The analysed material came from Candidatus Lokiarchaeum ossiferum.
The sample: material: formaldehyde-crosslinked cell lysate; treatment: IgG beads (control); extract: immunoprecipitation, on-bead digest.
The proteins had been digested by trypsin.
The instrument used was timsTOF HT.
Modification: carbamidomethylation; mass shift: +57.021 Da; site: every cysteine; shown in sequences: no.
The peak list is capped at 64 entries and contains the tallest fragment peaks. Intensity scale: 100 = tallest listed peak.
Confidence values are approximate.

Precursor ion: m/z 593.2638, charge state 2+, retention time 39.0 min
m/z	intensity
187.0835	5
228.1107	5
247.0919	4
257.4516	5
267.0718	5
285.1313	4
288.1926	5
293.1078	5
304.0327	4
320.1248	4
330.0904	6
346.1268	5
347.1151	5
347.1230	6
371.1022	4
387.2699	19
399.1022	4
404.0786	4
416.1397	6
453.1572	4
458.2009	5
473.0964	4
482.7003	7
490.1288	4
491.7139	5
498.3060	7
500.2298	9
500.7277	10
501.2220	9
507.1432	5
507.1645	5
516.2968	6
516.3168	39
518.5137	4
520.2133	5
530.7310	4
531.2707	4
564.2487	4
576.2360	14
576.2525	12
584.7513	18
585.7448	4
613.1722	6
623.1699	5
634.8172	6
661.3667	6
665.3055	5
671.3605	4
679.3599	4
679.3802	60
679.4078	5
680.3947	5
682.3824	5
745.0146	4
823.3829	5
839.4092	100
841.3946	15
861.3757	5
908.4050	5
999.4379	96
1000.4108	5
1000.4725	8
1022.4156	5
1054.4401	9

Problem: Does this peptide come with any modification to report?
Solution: No, nothing to report.

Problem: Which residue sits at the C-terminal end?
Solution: Arginine, symbol R.

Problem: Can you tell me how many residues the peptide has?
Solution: Residue count: 8.

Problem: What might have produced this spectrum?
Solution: WCCYEVLR (0.99)

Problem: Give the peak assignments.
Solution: 387.27 is y3, 516.32 is y4, 679.38 is y5, 839.41 is y6, 999.44 is y7, 500.23 is y7(2+), 347.12 is b2, 507.14 is b3, 498.31 is y4-H2O, 661.37 is y5-H2O, 491.71 is y7-NH3(2+), 584.75 is precursor-NH3(2+), 613.17 is internal CCYE, 500.73 is y7(2+) 13C

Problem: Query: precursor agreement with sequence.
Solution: theoretical_mz=593.2626; error=+2.0 ppm.

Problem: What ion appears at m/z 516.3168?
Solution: The peak at m/z 516.3168 belongs to y4, i.e. the last 4 residues (EVLR), charge 1+.

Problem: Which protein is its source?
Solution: Glutamyl-tRNA(Gln) amidotransferase subunit E (gatE, A0ABY6HRA0), residues 263 to 270.